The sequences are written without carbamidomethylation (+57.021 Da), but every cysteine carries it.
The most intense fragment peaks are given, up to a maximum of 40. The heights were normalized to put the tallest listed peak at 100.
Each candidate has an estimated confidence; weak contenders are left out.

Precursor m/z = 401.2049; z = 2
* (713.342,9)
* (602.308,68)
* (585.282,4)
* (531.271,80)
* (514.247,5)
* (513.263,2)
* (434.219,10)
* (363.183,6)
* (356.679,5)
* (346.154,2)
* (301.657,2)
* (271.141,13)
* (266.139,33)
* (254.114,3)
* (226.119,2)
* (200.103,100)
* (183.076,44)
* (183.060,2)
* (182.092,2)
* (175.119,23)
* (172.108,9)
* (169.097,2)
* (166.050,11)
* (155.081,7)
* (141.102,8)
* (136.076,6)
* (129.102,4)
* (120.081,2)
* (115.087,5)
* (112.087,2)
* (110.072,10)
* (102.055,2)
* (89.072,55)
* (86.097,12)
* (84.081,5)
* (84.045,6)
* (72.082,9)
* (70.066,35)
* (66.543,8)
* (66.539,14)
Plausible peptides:
#1 AQAPAGMR	99%
Mods: none
Elemental formula: C32H56N12O10S
Monoisotopic mass: 800.3963 Da
Mass error: -1.3 ppm
Bond coverage: 5 of 7
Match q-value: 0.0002
Protein: 28 kDa outer membrane protein (MXAN_7203, Q1CWA7)
Residues: 33-40
Taxon: Myxococcus xanthus
Observed mass: 800.395 Da
Peak annotations:
* (713.342,9) "y7-NH3"
* (602.308,68) "y6"
* (585.282,4) "y6-NH3"
* (531.271,80) "y5"
* (514.247,5) "y5-NH3"
* (513.263,2) "unassigned"
* (434.219,10) "y4"
* (363.183,6) "y3"
* (356.679,5) "unassigned"
* (346.154,2) "y3-NH3"
* (301.657,2) "y6^2"
* (271.141,13) "b3"
* (266.139,33) "y5^2"
* (254.114,3) "b3-NH3"
* (226.119,2) "int. PAG"
* (200.103,100) "b2"
* (183.076,44) "b2-NH3"
* (183.060,2) "unassigned"
* (182.092,2) "b2-H2O"
* (175.119,23) "y1"
* (172.108,9) "a2"
* (169.097,2) "int. AP"
* (166.050,11) "unassigned"
* (155.081,7) "unassigned"
* (141.102,8) "int. AP-CO"
* (136.076,6) "unassigned"
* (129.102,4) "unassigned"
* (120.081,2) "unassigned"
* (115.087,5) "unassigned"
* (112.087,2) "imm(R-NH3)"
* (110.072,10) "unassigned"
* (102.055,2) "unassigned"
* (89.072,55) "unassigned"
* (86.097,12) "unassigned"
* (84.081,5) "unassigned"
* (84.045,6) "imm(Q-NH3)"
* (72.082,9) "unassigned"
* (70.066,35) "imm(P)"
* (66.543,8) "unassigned"
* (66.539,14) "unassigned"

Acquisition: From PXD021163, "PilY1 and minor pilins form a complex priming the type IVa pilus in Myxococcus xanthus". The sample was sourced from Myxococcus xanthus DK 1622. Enzyme: trypsin. Spectra were acquired on Q Exactive.